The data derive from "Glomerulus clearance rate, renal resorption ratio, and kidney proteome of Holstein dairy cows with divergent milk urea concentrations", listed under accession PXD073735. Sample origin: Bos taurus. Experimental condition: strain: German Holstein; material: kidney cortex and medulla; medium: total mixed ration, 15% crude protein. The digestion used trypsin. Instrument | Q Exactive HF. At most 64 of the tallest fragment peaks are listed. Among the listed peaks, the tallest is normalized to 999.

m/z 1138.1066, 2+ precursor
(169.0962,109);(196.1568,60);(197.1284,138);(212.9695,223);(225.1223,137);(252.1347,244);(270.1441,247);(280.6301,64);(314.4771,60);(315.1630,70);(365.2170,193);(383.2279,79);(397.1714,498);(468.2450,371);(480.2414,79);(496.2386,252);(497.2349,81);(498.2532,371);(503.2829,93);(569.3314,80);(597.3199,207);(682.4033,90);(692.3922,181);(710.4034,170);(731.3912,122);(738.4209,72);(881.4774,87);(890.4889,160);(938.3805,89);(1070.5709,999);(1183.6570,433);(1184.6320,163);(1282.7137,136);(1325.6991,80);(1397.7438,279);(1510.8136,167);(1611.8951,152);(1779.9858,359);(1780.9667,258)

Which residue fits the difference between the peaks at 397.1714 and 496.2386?
A difference of 99.0672 is observed; it matches valine (V), residue mass 99.0684.

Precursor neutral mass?
From (m/z − 1.00728) × 2 we get 2274.199 Da.

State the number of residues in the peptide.
Its length is 22 residues.

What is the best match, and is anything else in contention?
[Gln->pyro-Glu]-QLDGVPATIDVLPEIVEAVEGK (0.99)

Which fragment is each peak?
int PA = 169.0962, a2+ = 197.1284, b2+ = 225.1223, int PAT-H2O = 252.1347, int PAT = 270.1441, y3-H2O+ = 315.1630, int PATI = 383.2279, b4+ = 397.1714, a5+ = 468.2450, b5+ = 496.2386, int PATID = 498.2532, y5+ = 503.2829, int PATIDV = 597.3199, y7+ = 731.3912, y17-H2O++ = 881.4774, y17++ = 890.4889, y10+ = 1070.5709, y11+ = 1183.6570, y12+ = 1282.7137, y13+ = 1397.7438, y14+ = 1510.8136, y15+ = 1611.8951, y17+ = 1779.9858

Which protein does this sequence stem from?
(S)-2-hydroxy-acid oxidase (HAO1, E1BC79), residues 264 to 285.

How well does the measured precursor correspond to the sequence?
Calculated m/z: 1138.1070; error: -0.4 ppm.